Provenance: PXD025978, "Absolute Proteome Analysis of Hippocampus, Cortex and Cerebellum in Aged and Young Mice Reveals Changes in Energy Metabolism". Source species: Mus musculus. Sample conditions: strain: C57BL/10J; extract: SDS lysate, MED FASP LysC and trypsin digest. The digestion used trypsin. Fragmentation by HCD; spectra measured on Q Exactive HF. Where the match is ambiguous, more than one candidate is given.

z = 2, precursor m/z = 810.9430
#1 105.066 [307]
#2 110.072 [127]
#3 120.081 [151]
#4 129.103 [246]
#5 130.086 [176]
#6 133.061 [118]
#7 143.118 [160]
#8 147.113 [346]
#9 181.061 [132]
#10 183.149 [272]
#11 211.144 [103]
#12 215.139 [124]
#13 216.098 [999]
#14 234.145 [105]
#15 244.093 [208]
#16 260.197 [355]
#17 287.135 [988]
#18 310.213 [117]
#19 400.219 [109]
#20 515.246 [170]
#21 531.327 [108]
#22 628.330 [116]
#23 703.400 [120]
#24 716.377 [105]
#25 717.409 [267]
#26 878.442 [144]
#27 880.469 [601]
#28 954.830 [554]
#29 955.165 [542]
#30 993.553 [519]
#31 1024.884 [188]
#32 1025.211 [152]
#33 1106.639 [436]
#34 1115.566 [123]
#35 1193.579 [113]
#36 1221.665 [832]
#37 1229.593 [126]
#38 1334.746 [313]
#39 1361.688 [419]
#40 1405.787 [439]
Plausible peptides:
* SQAIDLLYWRDIK: very strong, 99%
Calculated monoisotopic mass: 1619.8671 Da | Error: +2.7 ppm | Intensity explained: 66% | Bonds covered: 10 of 12 | Residues whose order the peaks leave open: S1-Q2, R10-D11
Fragment annotation: 147.11 -> y1 | 260.20 -> y2 | 531.33 -> y4 | 717.41 -> y5 | 880.47 -> y6 | 993.55 -> y7 | 1106.64 -> y8 | 1221.67 -> y9 | 1334.75 -> y10 | 1405.79 -> y11 | 703.40 -> y11 2+ | 216.10 -> b2 | 287.14 -> b3 | 400.22 -> b4 | 515.25 -> b5 | 628.33 -> b6 | 1361.69 -> b11 | 129.10 -> y1-H2O | 130.09 -> y1-NH3